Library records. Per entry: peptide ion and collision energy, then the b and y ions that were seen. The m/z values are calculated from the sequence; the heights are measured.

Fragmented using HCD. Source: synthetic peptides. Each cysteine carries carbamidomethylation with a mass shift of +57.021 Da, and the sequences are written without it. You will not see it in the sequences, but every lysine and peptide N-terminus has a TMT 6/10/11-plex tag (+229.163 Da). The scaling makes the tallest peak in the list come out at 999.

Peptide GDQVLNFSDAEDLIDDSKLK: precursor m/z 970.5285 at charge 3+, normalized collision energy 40
- 287.192, 96 <b1>
- 376.276, 698 <y1>
- 402.219, 999 <b2>
- 423.812, 36 <y3(2+)>
- 467.328, 518 <y4(2+)>
- 489.360, 433 <y2>
- 524.842, 301 <y5(2+)>
- 530.277, 951 <b3>
- 582.355, 60 <y6(2+)>
- 629.346, 975 <b4>
- 638.897, 72 <y7(2+)>
- 695.440, 169 <y8(2+)>
- 742.430, 518 <b5>
- 752.953, 36 <y9(2+)>
- 817.474, 24 <y10(2+)>
- 846.618, 60 <y3>
- 852.993, 72 <y11(2+)>
- 856.473, 578 <b6>
- 933.650, 241 <y4>
- 954.022, 12 <y13(2+)>
- 1003.541, 144 <b7>
- 1048.677, 120 <y5>
- 1084.578, 12 <y15(2+)>
- 1090.573, 48 <b8>
- 1163.704, 217 <y6>
- 1205.600, 169 <b9>
- 1276.788, 84 <y7>
- 1389.872, 36 <y8>
- 1405.680, 24 <b11>
- 1520.707, 84 <b12>

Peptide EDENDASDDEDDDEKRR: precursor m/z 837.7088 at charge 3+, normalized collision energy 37
- 175.119, 659 <y1>
- 331.220, 180 <y2>
- 344.743, 120 <y3(2+)>
- 359.213, 180 <b1>
- 409.264, 240 <y4(2+)>
- 466.777, 480 <y5(2+)>
- 474.240, 280 <b2>
- 524.291, 350 <y6(2+)>
- 603.282, 100 <b3>
- 646.326, 250 <y8(2+)>
- 703.839, 200 <y9(2+)>
- 717.325, 120 <b4>
- 832.352, 999 <b5>
- 840.387, 340 <y12(2+)>
- 903.389, 80 <b6>
- 954.922, 50 <y14(2+)>
- 1019.443, 110 <y15(2+)>
- 1076.957, 60 <y16(2+)>
- 1105.448, 240 <b8>
- 1169.004, 280 <b16(2+)>
- 1220.475, 270 <b9>
- 1464.545, 110 <b11>
- 1579.572, 100 <b12>
- 1694.599, 50 <b13>

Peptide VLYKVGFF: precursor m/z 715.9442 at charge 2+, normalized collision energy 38
- 166.086, 30 <y1>
- 313.155, 40 <y2>
- 329.239, 999 <b1>
- 442.323, 559 <b2>
- 481.826, 639 <b4(2+)>
- 531.360, 360 <b5(2+)>
- 559.871, 440 <b6(2+)>
- 605.386, 260 <b3>
- 633.405, 210 <b7(2+)>
- 826.502, 160 <y5>
- 989.566, 150 <y6>
- 1102.650, 220 <y7>

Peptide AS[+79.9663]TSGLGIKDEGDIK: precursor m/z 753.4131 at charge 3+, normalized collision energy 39
- 301.207, 420 <b1>
- 376.276, 989 <y1>
- 468.206, 40 <b2>
- 489.360, 999 <y2>
- 604.387, 80 <y3>
- 631.871, 130 <y7(2+)>
- 661.408, 260 <y4>
- 677.381, 50 <b9(2+)>
- 688.414, 50 <y8(2+)>
- 716.924, 120 <y9(2+)>
- 773.466, 90 <y10(2+)>
- 790.451, 340 <y5>
- 801.977, 80 <y11(2+)>
- 896.017, 90 <y13(2+)>
- 905.478, 190 <y6>
- 1262.736, 50 <y7>

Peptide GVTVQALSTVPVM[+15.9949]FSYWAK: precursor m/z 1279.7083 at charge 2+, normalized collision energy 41
- 287.192, 509 <b1>
- 376.276, 599 <y1>
- 386.260, 679 <b2>
- 447.313, 370 <y2>
- 487.308, 999 <b3>
- 586.376, 639 <b4>
- 633.392, 320 <y3>
- 714.435, 989 <b5>
- 785.472, 789 <b6>
- 796.456, 160 <y4>
- 883.488, 90 <y5>
- 898.556, 450 <b7>
- 985.588, 210 <b8>
- 1030.556, 70 <y6>
- 1086.636, 90 <b9>
- 1185.704, 40 <b10>

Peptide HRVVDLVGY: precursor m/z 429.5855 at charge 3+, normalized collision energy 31
- 182.081, 210 <y1>
- 239.103, 140 <y2>
- 262.169, 20 <b2(2+)>
- 361.237, 10 <b4(2+)>
- 418.751, 999 <b5(2+)>
- 475.293, 340 <b6(2+)>
- 524.827, 130 <b7(2+)>
- 553.338, 130 <b8(2+)>
- 836.494, 80 <b5>
- 949.578, 70 <b6>

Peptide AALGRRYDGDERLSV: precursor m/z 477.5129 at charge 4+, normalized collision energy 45
- 118.086, 170 <y1>
- 205.118, 180 <y2>
- 285.522, 130 <b6(3+)>
- 301.207, 529 <b1>
- 339.877, 20 <b7(3+)>
- 349.729, 70 <b5(2+)>
- 372.244, 999 <b2>
- 378.219, 609 <b8(3+)>
- 397.226, 20 <b9(3+)>
- 427.780, 50 <b6(2+)>
- 435.568, 599 <b10(3+)>
- 474.303, 80 <y4>
- 478.583, 110 <b11(3+)>
- 485.328, 110 <b3>
- 509.311, 40 <b7(2+)>
- 542.350, 40 <b4>
- 566.825, 30 <b8(2+)>
- 595.336, 40 <b9(2+)>
- 603.346, 250 <y5>
- 652.849, 50 <b10(2+)>
- 698.451, 20 <b5>
- 717.370, 100 <b11(2+)>
- 718.373, 40 <y6>
- 775.394, 100 <y7>
- 795.421, 20 <b12(2+)>
- 890.421, 20 <y8>
- 1053.485, 10 <y9>

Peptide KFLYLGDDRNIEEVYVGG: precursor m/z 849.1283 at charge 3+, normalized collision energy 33
- 133.061, 101 <y2>
- 232.129, 177 <y3>
- 294.218, 38 <b1(2+)>
- 367.752, 76 <b2(2+)>
- 395.193, 25 <y4>
- 424.294, 190 <b3(2+)>
- 505.826, 190 <b4(2+)>
- 562.368, 114 <b5(2+)>
- 587.428, 38 <b1>
- 590.878, 38 <b6(2+)>
- 648.392, 190 <b7(2+)>
- 705.905, 89 <b8(2+)>
- 734.497, 13 <b2>
- 783.956, 38 <b9(2+)>
- 840.977, 51 <b10(2+)>
- 847.581, 38 <b3>
- 897.519, 38 <b11(2+)>
- 962.041, 152 <b12(2+)>
- 1010.644, 25 <b4>
- 1026.562, 999 <b13(2+)>
- 1076.096, 809 <b14(2+)>
- 1157.628, 531 <b15(2+)>
- 1207.162, 25 <b16(2+)>
- 1250.601, 38 <y11>
- 1295.776, 76 <b7>
- 1410.803, 25 <b8>
- 1422.650, 25 <y13>
- 1535.734, 13 <y14>

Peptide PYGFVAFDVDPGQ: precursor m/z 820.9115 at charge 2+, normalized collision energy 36
- 147.076, 380 <y1>
- 204.098, 400 <y2>
- 301.151, 999 <y3>
- 416.178, 110 <y4>
- 490.286, 120 <b2>
- 547.308, 170 <b3>
- 694.376, 440 <b4>
- 793.445, 430 <b5>
- 864.482, 360 <b6>
- 1011.550, 90 <b7>
- 1126.577, 430 <b8>
- 1225.646, 50 <b9>
- 1340.672, 310 <b10>

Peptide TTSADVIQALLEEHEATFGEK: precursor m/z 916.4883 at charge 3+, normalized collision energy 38
- 331.218, 100 <b1>
- 376.276, 410 <y1>
- 432.266, 60 <b2>
- 505.318, 110 <y2>
- 519.298, 70 <b3>
- 562.340, 549 <y3>
- 574.301, 160 <y8(2+)>
- 590.335, 90 <b4>
- 638.822, 20 <y9(2+)>
- 703.344, 20 <y10(2+)>
- 705.362, 799 <b5>
- 709.408, 360 <y4>
- 759.885, 40 <y11(2+)>
- 804.430, 999 <b6>
- 810.456, 440 <y5>
- 816.428, 30 <y12(2+)>
- 851.946, 30 <y13(2+)>
- 869.465, 90 <b14(2+)>
- 881.493, 649 <y6>
- 917.514, 859 <b7>
- 933.986, 130 <b15(2+)>
- 969.505, 60 <b16(2+)>
- 1010.536, 360 <y7>
- 1022.052, 20 <y16(2+)>
- 1045.573, 220 <b8>
- 1116.610, 260 <b9>
- 1147.594, 180 <y8>
- 1229.694, 160 <b10>
- 1276.637, 80 <y9>
- 1342.778, 60 <b11>
- 1405.680, 70 <y10>
- 1471.821, 50 <b12>
- 1518.764, 40 <y11>
- 1600.863, 50 <b13>

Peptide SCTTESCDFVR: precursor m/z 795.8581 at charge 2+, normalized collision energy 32
- 175.119, 559 <y1>
- 274.187, 40 <y2>
- 317.202, 200 <b1>
- 421.256, 959 <y3>
- 477.233, 100 <b2>
- 536.283, 30 <y4>
- 578.281, 120 <b3>
- 679.328, 180 <b4>
- 696.313, 40 <y5>
- 783.345, 270 <y6>
- 808.371, 450 <b5>
- 895.403, 170 <b6>
- 912.388, 90 <y7>
- 1013.436, 130 <y8>
- 1055.433, 70 <b7>
- 1114.483, 140 <y9>
- 1170.460, 999 <b8>
- 1274.514, 210 <y10>
- 1317.529, 250 <b9>
- 1416.597, 200 <b10>

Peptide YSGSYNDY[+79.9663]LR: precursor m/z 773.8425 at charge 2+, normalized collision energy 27
- 175.119, 779 <y1>
- 393.234, 599 <b1>
- 480.266, 230 <b2>
- 531.233, 999 <y3>
- 537.287, 110 <b3>
- 624.319, 170 <b4>
- 760.303, 100 <y5>
- 787.382, 160 <b5>
- 901.425, 130 <b6>
- 923.366, 110 <y6>
- 1010.398, 50 <y7>
- 1016.452, 679 <b7>
- 1067.419, 140 <y8>
- 1154.451, 350 <y9>
- 1259.482, 90 <b8>
- 1372.566, 230 <b9>

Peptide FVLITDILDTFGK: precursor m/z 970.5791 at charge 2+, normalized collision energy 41
- 376.276, 210 <y1>
- 377.239, 999 <b1>
- 433.297, 330 <y2>
- 476.307, 919 <b2>
- 580.366, 170 <y3>
- 589.391, 719 <b3>
- 681.413, 300 <y4>
- 702.475, 210 <b4>
- 796.440, 140 <y5>
- 803.523, 60 <b5>
- 909.524, 120 <y6>
- 918.550, 460 <b6>
- 1022.608, 90 <y7>
- 1031.634, 50 <b7>
- 1137.635, 30 <y8>
- 1144.718, 20 <b8>
- 1238.683, 60 <y9>
- 1259.745, 60 <b9>
- 1351.767, 20 <y10>
- 1464.851, 20 <y11>